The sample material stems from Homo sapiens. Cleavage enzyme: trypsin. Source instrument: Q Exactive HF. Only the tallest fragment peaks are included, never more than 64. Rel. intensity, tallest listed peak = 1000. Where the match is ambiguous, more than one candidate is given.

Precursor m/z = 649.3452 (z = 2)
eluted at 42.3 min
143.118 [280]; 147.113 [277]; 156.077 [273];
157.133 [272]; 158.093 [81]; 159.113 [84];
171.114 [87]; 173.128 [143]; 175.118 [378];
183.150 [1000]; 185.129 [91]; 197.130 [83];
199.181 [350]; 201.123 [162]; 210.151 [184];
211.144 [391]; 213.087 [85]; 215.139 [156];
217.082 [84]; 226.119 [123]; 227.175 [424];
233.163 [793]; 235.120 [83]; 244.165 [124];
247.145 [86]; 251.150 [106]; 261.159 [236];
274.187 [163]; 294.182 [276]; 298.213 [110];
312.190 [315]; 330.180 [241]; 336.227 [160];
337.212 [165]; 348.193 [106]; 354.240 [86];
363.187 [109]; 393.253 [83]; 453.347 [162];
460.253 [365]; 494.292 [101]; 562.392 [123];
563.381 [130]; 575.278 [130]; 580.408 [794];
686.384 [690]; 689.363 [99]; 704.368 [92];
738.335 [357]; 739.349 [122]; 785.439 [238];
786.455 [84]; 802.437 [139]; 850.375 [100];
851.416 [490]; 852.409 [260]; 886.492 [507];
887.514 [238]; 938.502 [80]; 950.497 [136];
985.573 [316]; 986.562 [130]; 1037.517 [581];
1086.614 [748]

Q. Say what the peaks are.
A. 175.118 is y1 | 274.187 is y2 | 460.253 is y4 | 575.278 is y5 | 738.335 is y6 | 851.416 is y7 | 950.497 is y8 | 1037.517 is y9 | 261.159 is b2 | 348.193 is b3 | 158.093 is y1-NH3 | 330.180 is b3-H2O | 233.163 is a2

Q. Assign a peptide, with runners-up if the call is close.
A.
1. FISVIYDGEVR | 99%